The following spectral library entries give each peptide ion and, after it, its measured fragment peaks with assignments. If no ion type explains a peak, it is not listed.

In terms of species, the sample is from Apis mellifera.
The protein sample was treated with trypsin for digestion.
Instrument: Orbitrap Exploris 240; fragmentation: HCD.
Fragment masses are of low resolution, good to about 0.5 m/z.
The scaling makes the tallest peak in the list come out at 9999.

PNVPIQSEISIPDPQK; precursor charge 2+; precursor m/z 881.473
-----
147.2, 654 <y1>
212.2, 9999 <b2>
258.3, 518 <y2-NH3>
275.2, 466 <y2>
283.2, 514 <a3>
294.2, 619 <b3-NH3>
311.2, 2756 <b3>
354.2, 428 <y3-H2O>
372.3, 5131 <y3>
373.2, 747 <y3 M+1>
408.3, 586 <b4>
470.2, 431 <y4-NH3>
584.3, 4650 <y5>
585.2, 1183 <y5 M+1>
697.5, 489 <y6>
719.3, 483 <b7-NH3>
784.4, 850 <y7>
1026.6, 425 <y9>
1113.7, 611 <y10>
1451.9, 1448 <y13>
1453.0, 932 <y13 M+1>
-----
Probability: 99%

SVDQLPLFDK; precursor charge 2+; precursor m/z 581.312
-----
120.2, 2763 <Imm-F>
129.1, 1071 <y1-H2O>
147.2, 1296 <y1>
159.2, 9999 <a2>
169.2, 347 <b2-H2O>
187.2, 2405 <b2>
244.2, 2627 <y2-H2O>
262.2, 1160 <y2>
302.2, 524 <b3>
391.2, 344 <y3-H2O>
409.2, 1815 <y3>
410.2, 424 <y3 M+1>
522.3, 600 <y4>
601.4, 334 <y5-H2O>
619.4, 4577 <y5>
620.4, 1171 <y5 M+1>
732.5, 832 <y6>
733.4, 373 <y6 M+1>
975.6, 1277 <y8>
976.6, 594 <y8 M+1>
-----
Probability: 99%

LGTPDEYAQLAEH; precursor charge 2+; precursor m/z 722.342
-----
136.2, 3002 <Imm-Y>
143.2, 1629 <a2>
156.1, 9999 <y1>
171.2, 6503 <b2>
254.2, 1572 <b3-H2O>
272.2, 1676 <b3>
285.2, 4871 <y2>
356.2, 4386 <y3>
469.3, 3522 <y4>
580.3, 1915 <y5-NH3>
668.4, 3342 <y6>
831.5, 1836 <y7>
960.5, 1754 <y8>
1075.6, 2657 <y9>
1076.6, 1611 <y9 M+1>
-----
Probability: 99%